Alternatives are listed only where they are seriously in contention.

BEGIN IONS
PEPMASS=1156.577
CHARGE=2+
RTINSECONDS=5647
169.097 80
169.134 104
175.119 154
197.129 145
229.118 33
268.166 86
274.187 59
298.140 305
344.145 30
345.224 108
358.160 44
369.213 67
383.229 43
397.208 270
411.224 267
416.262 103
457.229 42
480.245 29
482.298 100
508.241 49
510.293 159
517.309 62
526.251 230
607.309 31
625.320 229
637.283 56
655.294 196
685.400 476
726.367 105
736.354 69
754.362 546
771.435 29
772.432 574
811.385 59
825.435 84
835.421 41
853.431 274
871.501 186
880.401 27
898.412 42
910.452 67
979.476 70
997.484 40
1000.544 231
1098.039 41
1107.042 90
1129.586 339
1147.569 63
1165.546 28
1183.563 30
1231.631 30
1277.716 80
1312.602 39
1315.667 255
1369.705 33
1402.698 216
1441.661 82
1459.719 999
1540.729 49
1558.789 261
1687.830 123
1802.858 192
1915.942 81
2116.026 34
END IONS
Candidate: VPAELDEVGSWEEVSPATAAVR, 99%
Molecular formula: C101H158N26O36 | Calculated monoisotopic mass: 2311.1332 Da | Backbone bonds with an ion: 20 of 21 | Protein: Rho GTPase-activating protein 27 (ARHGAP27, Q6ZUM4) | Protein positions: 472-493 | Protein's organism: Homo sapiens | Observed mass: 2311.139 Da
Identified fragments: 169.097 (internal PA); 169.134 (a2); 175.119 (y1); 197.129 (b2); 229.118 (internal LD); 268.166 (b3); 274.187 (y2); 298.140 (internal PAE); 344.145 (internal DEV); 345.224 (y3); 358.160 (internal ELD); 369.213 (a4); 397.208 (b4); 411.224 (internal PAEL); 416.262 (y4); 457.229 (internal LDEV); 482.298 (a5); 510.293 (b5); 517.309 (y5); 526.251 (internal PAELD); 607.309 (b6-H2O); 625.320 (b6); 655.294 (internal PAELDE); 685.400 (y7); 726.367 (a7); 736.354 (b7-H2O); 754.362 (b7); 772.432 (y8); 825.435 (a8); 835.421 (b8-H2O); 853.431 (b8); 871.501 (y9); 910.452 (b9); 979.476 (b10-H2O); 997.484 (b10); 1000.544 (y10); 1098.039 (y21-H2O^2+); 1107.042 (y21^2+); 1129.586 (y11); 1147.569 (parent-H2O^2+); 1165.546 (b11-H2O); 1183.563 (b11); 1312.602 (b12); 1315.667 (y12); 1402.698 (y13); 1441.661 (b13); 1459.719 (y14); 1540.729 (b14); 1558.789 (y15); 1687.830 (y16); 1802.858 (y17); 1915.942 (y18); 2116.026 (y20)

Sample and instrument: The sample comes from Homo sapiens. Digestion was done with trypsin. Dissociation method: HCD.